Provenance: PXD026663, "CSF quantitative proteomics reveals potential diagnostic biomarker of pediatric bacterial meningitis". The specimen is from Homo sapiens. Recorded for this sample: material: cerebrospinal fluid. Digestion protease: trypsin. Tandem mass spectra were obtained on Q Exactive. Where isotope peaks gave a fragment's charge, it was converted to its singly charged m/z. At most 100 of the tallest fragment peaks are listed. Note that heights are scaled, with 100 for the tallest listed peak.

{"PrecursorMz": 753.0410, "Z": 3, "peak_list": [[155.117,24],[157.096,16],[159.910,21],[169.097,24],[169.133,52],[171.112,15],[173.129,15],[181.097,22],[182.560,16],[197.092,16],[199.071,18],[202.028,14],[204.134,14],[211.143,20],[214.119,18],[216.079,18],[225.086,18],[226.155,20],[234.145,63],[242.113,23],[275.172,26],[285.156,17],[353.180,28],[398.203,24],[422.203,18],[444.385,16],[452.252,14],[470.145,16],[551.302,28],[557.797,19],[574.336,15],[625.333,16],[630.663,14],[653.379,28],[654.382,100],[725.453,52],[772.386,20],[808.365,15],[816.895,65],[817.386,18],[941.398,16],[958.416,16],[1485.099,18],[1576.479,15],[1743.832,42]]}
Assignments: 214.119 (a2), 234.145 (y2), 242.113 (b2), 285.156 (int(GVQ)), 398.203 (b4), 422.203 (y4), 625.333 (b6), 816.895 (y14++), 1743.832 (y15-NH3)
Peptide matches:
1. (cam)-SPVGVQPILNEHTFC(cam)VGMSK | doubtful
Precursor neutral mass: 2256.101 Da